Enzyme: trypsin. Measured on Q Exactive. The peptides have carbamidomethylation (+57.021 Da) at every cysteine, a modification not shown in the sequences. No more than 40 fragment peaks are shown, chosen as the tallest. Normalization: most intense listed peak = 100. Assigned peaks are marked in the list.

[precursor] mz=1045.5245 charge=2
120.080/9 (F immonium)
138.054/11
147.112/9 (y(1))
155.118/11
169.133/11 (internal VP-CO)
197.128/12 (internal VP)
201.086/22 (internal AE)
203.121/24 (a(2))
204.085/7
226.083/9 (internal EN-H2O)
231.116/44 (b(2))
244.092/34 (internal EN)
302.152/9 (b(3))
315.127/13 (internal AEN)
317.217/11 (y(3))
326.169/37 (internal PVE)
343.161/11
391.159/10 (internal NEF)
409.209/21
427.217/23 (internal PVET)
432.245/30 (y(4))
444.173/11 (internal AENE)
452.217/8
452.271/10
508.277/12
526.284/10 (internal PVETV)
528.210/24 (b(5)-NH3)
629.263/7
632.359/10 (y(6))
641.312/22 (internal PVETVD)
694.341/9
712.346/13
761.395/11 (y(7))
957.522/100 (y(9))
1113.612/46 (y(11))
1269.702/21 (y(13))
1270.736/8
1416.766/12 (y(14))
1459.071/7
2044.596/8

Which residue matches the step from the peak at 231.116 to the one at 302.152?
Subtraction gives 71.036, which matches the residue mass of alanine (A) (71.037).

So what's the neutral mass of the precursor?
By the relation M = (m/z − 1.00728) × 2, M is 2089.034 Da.

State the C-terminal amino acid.
It is lysine (K).

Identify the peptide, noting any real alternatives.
{"VMAENEFGVGVPVETVDAVK": 0.99}

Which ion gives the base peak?
Identity of m/z 957.522: y(9) - the last 9 residues (PVETVDAVK), charge 1+.

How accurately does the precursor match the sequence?
We calculate m/z 1045.5274, so the error is -2.7 ppm.